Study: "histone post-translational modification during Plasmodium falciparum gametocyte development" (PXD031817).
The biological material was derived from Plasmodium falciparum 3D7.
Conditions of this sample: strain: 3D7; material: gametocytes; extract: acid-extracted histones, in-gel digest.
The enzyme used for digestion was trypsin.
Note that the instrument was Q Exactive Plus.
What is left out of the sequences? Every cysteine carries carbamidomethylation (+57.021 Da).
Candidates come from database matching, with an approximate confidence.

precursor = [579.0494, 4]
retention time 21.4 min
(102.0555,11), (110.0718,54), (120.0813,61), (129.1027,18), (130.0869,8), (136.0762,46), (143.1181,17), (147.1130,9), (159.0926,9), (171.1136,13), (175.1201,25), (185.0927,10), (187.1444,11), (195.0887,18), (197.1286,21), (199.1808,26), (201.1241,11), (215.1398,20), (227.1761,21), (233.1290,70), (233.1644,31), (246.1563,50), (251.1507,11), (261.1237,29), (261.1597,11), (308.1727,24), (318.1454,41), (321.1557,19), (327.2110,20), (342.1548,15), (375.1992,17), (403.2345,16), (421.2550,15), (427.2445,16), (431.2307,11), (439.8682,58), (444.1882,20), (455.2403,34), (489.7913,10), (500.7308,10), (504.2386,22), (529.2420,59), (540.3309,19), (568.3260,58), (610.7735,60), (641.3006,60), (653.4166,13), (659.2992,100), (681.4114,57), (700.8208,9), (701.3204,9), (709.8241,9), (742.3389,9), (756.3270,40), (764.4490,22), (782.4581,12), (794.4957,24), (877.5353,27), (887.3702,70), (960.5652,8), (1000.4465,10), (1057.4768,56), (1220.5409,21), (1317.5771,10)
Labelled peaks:
102.0555: imm. E
110.0718: imm. H
120.0813: imm. F
136.0762: imm. Y
143.1181: int GI-CO
171.1136: int GI
175.1201: y1
187.1444: int LT-CO
195.0887: int GH
197.1286: int LT-H2O
199.1808: int LI-CO
215.1398: int LT
227.1761: int LI
233.1290: int PY-CO
233.1644: a2
246.1563: y2
251.1507: int HL
261.1237: int PY
261.1597: b2
308.1727: int GHL
318.1454: int PYG
321.1557: y5++
342.1548: int FGH
375.1992: y3
421.2550: int GHLI
427.2445: a4
431.2307: int PYGI
439.8682: y11+++
444.1882: y7++
455.2403: b4
489.7913: b9-H2O++
500.7308: y8++
504.2386: y4
529.2420: y9++
540.3309: a5
568.3260: b5
610.7735: y10++
641.3006: y5
653.4166: a6
659.2992: y11++
681.4114: b6
700.8208: y12-H2O++
701.3204: y12-H2O++ isotope
709.8241: y12++
756.3270: y6
794.4957: b7
877.5353: b8-H2O
887.3702: y7
1000.4465: y8
1057.4768: y9
1220.5409: y10
Suggested sequence: LFGHLILTTPYGIMDHEEAR [0.99]
Modifications: none | Molecular formula: C105H161N27O30S | Monoisotopic mass: 2312.1623 Da | Error: +2.7 ppm | Explained intensity: 91% | Cleavages seen: 17 of 19 | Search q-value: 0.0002 | Protein match: 40S ribosomal protein S15A, putative (PF3D7_0316800, O77395) | Measured neutral mass: 2312.168 Da | Order not shown by the fragments: L1-F2, G3-H4